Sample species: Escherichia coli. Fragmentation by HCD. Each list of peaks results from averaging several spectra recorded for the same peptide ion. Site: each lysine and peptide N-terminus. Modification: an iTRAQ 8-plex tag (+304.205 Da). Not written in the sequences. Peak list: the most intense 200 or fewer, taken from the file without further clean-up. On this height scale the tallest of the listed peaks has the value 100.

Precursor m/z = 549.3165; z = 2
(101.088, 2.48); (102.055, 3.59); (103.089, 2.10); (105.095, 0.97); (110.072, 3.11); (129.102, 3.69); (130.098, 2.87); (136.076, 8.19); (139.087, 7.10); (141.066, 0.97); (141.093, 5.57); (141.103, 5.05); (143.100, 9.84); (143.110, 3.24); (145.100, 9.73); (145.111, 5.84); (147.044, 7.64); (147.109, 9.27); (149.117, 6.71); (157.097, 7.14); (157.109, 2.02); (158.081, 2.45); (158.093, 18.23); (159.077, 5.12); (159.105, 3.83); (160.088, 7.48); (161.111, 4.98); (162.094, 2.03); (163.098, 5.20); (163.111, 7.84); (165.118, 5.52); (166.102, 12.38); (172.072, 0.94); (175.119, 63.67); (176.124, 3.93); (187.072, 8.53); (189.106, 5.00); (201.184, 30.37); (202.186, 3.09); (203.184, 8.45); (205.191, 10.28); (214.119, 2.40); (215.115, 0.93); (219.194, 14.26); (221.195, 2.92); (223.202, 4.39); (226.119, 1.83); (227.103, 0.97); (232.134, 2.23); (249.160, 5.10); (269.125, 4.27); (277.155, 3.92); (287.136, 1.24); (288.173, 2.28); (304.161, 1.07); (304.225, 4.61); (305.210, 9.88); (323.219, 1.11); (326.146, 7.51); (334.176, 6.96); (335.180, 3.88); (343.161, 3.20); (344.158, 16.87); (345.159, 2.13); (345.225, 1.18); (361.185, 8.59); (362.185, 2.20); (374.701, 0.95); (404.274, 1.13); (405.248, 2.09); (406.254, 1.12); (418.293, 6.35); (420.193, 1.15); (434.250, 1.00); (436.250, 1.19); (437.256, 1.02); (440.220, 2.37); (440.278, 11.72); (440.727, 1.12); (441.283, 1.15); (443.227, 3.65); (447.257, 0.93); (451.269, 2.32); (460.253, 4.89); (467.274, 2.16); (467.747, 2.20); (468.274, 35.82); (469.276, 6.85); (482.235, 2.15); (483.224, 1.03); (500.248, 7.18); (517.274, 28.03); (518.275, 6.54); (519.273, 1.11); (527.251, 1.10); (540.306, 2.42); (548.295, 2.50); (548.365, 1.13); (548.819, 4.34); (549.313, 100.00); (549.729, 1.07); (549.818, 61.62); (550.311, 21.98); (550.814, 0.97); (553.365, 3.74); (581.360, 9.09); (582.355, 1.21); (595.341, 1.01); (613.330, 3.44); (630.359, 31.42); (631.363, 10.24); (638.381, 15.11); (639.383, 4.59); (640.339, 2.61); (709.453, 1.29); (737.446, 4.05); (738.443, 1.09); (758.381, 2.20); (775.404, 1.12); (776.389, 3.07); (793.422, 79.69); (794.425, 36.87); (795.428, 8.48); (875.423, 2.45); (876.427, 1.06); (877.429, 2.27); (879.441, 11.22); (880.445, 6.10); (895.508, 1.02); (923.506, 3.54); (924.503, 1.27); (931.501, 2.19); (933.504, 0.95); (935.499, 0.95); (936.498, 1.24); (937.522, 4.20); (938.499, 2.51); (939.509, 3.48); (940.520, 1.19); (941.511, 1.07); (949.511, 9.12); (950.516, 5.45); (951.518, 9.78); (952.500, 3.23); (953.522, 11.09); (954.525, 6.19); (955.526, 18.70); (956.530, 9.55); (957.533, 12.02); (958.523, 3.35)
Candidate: YIGVGER
Confidence in the match: firm, 98%
Formula: C42[13C]7H80N13[15N]O14 | Calculated monoisotopic mass: 1096.6184 Da | Explained intensity: 47% | Bond coverage: 6 of 6 | Protein: Signal recognition particle receptor FtsY (ftsY, P10121) | Protein positions: 470-476
Peak identities: immonium E = 102.055, immonium Y = 136.076, y1-H2O = 157.109, y1-NH3 = 158.093, y1 = 175.119, y1 isotope = 176.124, GVG internal = 214.119, y2-NH3 = 287.136, y2 = 304.161, cleaved tag = 305.210, GVGE internal = 343.161, y3-NH3 = 344.158, y3-NH3 isotope = 345.159, y3 = 361.185, y3 isotope = 362.185, a1 = 440.278, a1 isotope = 441.283, y4-NH3 = 443.227, y4 = 460.253, b1 = 468.274, b1 isotope = 469.276, y5-NH3 = 500.248, y5 = 517.274, y5 isotope = 518.275, y5 2nd isotope = 519.273, parent-H2O 2+ = 540.306, parent 2+ = 549.313, parent 2+ isotope = 549.818, parent 2+ 2nd isotope = 550.311, parent 2+ 3rd isotope = 550.814, a2 = 553.365, b2 = 581.360, b2 isotope = 582.355, y6-NH3 = 613.330, y6 = 630.359, y6 isotope = 631.363, b3 = 638.381, b3 isotope = 639.383, a4 = 709.453, b4 = 737.446, b4 isotope = 738.443, a6 = 895.508, b6 = 923.506, b6 isotope = 924.503